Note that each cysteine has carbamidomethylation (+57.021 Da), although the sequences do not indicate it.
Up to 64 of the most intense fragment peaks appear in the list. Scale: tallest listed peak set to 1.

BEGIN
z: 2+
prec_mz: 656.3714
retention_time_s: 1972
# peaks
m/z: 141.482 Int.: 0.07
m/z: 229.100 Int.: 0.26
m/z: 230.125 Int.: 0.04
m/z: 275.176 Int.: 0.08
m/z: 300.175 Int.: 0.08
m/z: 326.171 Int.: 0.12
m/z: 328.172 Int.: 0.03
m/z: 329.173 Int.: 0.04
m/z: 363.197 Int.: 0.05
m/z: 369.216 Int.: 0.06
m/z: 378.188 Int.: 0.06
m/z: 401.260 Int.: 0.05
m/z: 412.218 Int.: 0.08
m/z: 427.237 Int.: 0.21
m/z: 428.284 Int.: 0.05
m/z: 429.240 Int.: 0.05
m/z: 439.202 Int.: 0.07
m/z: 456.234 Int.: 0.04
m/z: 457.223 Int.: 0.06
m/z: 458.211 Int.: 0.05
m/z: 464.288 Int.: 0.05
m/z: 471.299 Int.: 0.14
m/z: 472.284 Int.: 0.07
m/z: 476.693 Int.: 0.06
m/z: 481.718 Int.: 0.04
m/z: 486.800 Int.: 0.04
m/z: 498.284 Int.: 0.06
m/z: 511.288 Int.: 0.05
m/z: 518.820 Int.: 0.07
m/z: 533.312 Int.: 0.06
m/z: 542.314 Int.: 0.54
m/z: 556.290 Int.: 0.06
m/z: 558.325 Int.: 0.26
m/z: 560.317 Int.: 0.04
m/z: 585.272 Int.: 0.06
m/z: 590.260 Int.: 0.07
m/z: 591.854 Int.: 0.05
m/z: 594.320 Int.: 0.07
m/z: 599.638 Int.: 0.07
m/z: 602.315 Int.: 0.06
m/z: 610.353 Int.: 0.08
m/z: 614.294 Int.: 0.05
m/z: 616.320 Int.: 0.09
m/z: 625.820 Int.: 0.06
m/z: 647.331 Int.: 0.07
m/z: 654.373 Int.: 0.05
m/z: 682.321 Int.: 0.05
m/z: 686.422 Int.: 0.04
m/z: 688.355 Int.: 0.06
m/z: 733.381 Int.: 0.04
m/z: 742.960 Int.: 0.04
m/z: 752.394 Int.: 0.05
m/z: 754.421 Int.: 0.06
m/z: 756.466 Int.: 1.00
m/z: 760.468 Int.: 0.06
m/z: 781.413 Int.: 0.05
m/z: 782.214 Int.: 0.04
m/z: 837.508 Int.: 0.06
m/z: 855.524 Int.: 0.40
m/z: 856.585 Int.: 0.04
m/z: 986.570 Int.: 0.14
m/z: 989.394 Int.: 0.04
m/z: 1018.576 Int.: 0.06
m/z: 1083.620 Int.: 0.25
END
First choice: EVPMVVVSPVGAK (99%)
PTMs: none | Molecular formula: C59H102N14O17S | Precursor mass error: +1.1 ppm | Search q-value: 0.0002 | Precursor neutral mass: 1310.728 Da | Stretches of unproven order: P9-V10, G11-K13
Identified fragments: 229.100 int. PM, 275.176 y3, 326.171 b3, 328.172 int. VPM, 427.237 int. VPMV, 439.202 b4-H2O, 471.299 y5, 533.312 y11-H2O++, 542.314 y11++, 556.290 b5, 558.325 y6, 591.854 y12++, 754.421 b7, 756.466 y8, 837.508 y9-H2O, 855.524 y9, 986.570 y10, 1083.620 y11

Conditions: The specimen is from Ovis aries. Protease for the digest: trypsin. These spectra were measured on timsTOF Pro.